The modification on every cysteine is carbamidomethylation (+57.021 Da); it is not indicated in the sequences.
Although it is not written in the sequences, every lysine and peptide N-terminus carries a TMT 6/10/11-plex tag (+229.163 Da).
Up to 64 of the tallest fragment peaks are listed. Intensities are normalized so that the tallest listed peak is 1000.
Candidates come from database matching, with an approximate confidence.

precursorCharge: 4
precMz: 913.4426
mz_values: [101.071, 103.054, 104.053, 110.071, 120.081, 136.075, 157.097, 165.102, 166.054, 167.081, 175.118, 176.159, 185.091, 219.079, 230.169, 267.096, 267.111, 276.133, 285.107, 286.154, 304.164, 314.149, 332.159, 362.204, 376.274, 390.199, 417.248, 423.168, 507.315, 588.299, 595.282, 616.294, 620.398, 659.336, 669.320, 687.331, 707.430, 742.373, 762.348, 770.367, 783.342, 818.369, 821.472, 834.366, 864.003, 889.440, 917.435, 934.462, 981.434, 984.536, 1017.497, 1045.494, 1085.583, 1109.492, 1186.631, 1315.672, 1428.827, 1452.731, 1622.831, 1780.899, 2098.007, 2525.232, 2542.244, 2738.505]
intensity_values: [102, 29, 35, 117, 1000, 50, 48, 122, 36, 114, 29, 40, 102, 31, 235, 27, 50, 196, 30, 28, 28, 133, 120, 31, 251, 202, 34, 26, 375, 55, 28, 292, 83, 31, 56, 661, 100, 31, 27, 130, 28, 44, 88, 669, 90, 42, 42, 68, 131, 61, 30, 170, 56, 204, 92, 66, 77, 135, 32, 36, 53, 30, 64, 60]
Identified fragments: [(376.274, "y1 +K"), (507.315, "y2 +M"), (620.398, "y3 +I"), (707.430, "y4 +S"), (821.472, "y5 +N"), (984.536, "y6 +Y"), (1085.583, "y7 +T"), (1186.631, "y8 +T"), (1315.672, "y9 +E"), (1452.731, "y10 +H"), (1622.831, "y12 +GI"), (1780.899, "y14 +SA"), (2098.007, "y17 +GME"), (2542.244, "y21"), (390.199, "b1 +C"), (616.294, "b3 +PE"), (687.331, "b4 +A"), (834.366, "b5 +M[Oxidation]"), (981.434, "b6 +F"), (1109.492, "b7 +Q"), (2525.232, "y21-NH3"), (669.320, "b4-H2O"), (770.367, "b5-CH4SO"), (917.435, "b6-CH4SO"), (1045.494, "b7-CH4SO"), (362.204, "a1"), (588.299, "a3"), (659.336, "a4"), (157.097, "int PS-CO"), (167.081, "int PS-H2O"), (185.091, "int PS"), (219.079, "int AM[Oxidation]"), (276.133, "int FQ"), (314.149, "int PSF-H2O"), (332.159, "int PSF"), (423.168, "int M[Oxidation]FQ"), (101.071, "Imm-Q"), (104.053, "Imm-M"), (110.071, "Imm-H"), (120.081, "Imm-F"), (136.075, "Imm-Y"), (230.169, "tag ion")]
Match: CPEAM[Oxidation]FQPSFLGMESAGIHETTYNSIMK
Confidence in the match: firm
Modifications: oxidation on M5 | Precursor mass error: +2.2 ppm | Share of listed intensity explained: 87% | Cleavages seen: 19 of 27 | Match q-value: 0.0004 | Neutral mass: 3649.741 Da

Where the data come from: The sample derives from Nematostella vectensis. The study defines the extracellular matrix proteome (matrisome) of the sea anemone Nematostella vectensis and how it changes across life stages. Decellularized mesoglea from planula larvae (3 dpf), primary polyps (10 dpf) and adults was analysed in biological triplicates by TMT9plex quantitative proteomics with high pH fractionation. Sample conditions: material: decellularized mesoglea (extracellular matrix). Digestion of the proteins employed trypsin. The peptides were measured on Q Exactive.